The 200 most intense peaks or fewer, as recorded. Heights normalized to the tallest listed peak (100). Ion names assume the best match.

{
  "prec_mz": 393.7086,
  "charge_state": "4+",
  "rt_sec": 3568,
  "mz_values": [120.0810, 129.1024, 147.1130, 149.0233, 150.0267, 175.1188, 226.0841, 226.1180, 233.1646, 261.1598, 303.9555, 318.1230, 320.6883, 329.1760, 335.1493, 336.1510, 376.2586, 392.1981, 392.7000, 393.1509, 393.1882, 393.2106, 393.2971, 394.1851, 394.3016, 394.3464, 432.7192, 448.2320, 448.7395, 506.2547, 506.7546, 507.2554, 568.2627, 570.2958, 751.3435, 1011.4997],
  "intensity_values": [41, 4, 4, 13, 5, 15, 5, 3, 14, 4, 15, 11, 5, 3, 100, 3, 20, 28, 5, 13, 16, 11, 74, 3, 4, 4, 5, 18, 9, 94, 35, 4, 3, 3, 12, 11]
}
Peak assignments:
175.1188  y1
335.1493  y2
448.2320  y3
261.1598  b2
448.7395  b7++
1011.4997  b8
506.2547  b8++
318.1230  y2-NH3
233.1646  a2
120.0810  imm(F)
336.1510  y2 13C
506.7546  b8++ 13C
507.2554  b8++ 13C2
Proposed peptide: FLNRHDLDLIC[Carbamidomethyl]R - almost certain
Monoisotopic mass: 1570.8038 Da
Intensity explained: 58%
From protein: Serine/threonine-protein phosphatase PP1-beta catalytic subunit (Ppp1cb, P62141)
Species: Mus musculus
Residues the ladder does not order: F1-L2, N3-L7

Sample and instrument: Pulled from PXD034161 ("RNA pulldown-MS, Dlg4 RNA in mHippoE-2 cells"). Source organism: Mus musculus. Experimental condition: strain: mHippoE-2; material: hippocampal cell line lysate; extract: RNA pulldown, streptavidin-agarose, biotin elution. The sample was digested using trypsin. Note that the instrument was Q Exactive HF.